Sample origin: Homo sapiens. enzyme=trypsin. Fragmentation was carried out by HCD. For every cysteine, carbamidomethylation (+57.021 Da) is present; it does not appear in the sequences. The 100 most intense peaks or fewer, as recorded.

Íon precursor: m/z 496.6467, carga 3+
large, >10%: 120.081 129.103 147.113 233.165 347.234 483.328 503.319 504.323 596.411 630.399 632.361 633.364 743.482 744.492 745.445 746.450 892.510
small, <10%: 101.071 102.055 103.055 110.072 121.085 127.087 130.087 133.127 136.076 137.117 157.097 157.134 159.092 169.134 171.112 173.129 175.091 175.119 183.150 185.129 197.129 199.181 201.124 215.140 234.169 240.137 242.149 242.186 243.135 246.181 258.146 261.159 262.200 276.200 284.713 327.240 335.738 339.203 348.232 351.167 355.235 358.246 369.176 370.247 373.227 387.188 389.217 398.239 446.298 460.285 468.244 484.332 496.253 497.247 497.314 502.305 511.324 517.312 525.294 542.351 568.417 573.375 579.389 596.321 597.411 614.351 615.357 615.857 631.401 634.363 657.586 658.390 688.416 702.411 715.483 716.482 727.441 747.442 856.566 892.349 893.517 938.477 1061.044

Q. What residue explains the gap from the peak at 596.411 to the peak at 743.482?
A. The difference is 147.071, which corresponds to phenylalanine (F), residue mass 147.068.

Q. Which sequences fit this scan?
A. LKLGAIFLEGVTVK (prob. 0.99)

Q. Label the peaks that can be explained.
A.
- 147.11: y(1)
- 246.18: y(2)
- 446.30: y(4)
- 503.32: y(5)
- 632.36: y(6)
- 745.45: y(7)
- 373.23: y(7)^2
- 892.51: y(8)
- 242.19: b(2)
- 483.33: b(5)
- 596.41: b(6)
- 743.48: b(7)
- 856.57: b(8)
- 129.10: y(1)-H2O
- 130.09: y(1)-NH3
- 215.14: y(4)-NH3^2
- 614.35: y(6)-H2O
- 727.44: y(7)-H2O
- 169.13: b(3)-H2O^2
- 233.17: b(5)-H2O^2
- 579.39: b(6)-NH3
- 568.42: a(6)
- 715.48: a(7)
- 157.10: internal GV
- 157.13: internal AI-CO
- 171.11: internal LG
- 173.13: internal VT-CO
- 185.13: internal AI
- 201.12: internal VT
- 240.14: internal GVT-H2O
- 242.15: internal LGA
- 243.14: internal LE
- 258.15: internal GVT
- 261.16: internal IF
- 355.24: internal LGAI
- 370.25: internal KLGA
- 387.19: internal EGVT
- 389.22: internal GAIF
- 102.06: E immonium
- 120.08: F immonium
- 121.09: F immonium iso1
- 484.33: b(5) iso1
- 504.32: y(5) iso1
- 597.41: b(6) iso1
- 615.36: y(6)-H2O iso1
- 633.36: y(6) iso1
- 634.36: y(6) iso2
- 716.48: a(7) iso1
- 744.49: b(7) iso1
- 746.45: y(7) iso1
- 893.52: y(8) iso1

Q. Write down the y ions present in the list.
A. y1, y2, y4, y5, y6, y7 and y8.

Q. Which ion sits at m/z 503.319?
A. m/z 503.319 = y(5); the last 5 residues (GVTVK), charge 1+.

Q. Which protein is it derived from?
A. mRNA-capping enzyme (RNGTT, O60942), residues 226 to 239.

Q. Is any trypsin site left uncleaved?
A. missed=1; after K2.